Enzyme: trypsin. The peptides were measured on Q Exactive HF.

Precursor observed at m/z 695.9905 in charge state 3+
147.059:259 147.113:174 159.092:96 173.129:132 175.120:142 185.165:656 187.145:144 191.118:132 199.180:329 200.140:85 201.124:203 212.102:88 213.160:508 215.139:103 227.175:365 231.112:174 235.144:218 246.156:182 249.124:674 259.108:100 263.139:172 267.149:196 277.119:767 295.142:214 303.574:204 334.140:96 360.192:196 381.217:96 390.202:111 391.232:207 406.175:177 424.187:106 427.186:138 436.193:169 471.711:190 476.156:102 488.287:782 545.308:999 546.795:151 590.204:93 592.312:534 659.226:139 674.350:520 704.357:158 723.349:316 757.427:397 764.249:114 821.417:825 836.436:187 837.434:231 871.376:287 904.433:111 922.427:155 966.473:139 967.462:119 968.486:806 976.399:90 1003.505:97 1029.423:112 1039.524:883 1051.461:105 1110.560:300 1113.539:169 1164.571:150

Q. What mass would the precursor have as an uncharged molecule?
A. 2084.950 Da, the result of (m/z minus 1.00728) times 3.

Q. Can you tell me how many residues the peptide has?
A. A total of 19 residues.

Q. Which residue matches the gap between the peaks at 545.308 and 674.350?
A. The spacing of 129.042 matches glutamate (E), whose residue mass is 129.043.

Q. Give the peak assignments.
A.
* 545.308 = y5
* 1039.524 = y9
* 821.417 = y7
* 968.486 = y8
* 488.287 = y4
* 277.119 = int(FE)
* 249.124 = int(FE-CO)
* 185.165 = a2
* 674.350 = y6
* 213.160 = b2
* 1110.560 = y10
* 295.142 = int(FF)
* 391.232 = y3
* 201.124 = int(VT)
* 267.149 = int(FF-CO)
* 406.175 = int(FFE-H2O)
* 147.113 = y1
* 173.129 = int(VT-CO)
* 1029.423 = b10-H2O
* 424.187 = int(FFE)
* 259.108 = int(FE-H2O)
* 334.140 = int(FEG)
* 976.399 = b9

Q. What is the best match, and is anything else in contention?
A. LVTGSDDNC[+71.0371]AAFFEGPPFK
Assignment confidence: very high, 99%

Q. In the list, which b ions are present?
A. b2 and b9.

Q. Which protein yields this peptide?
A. WD repeat-containing protein 1 (WDR1, Q2KJH4), residues 162 to 180.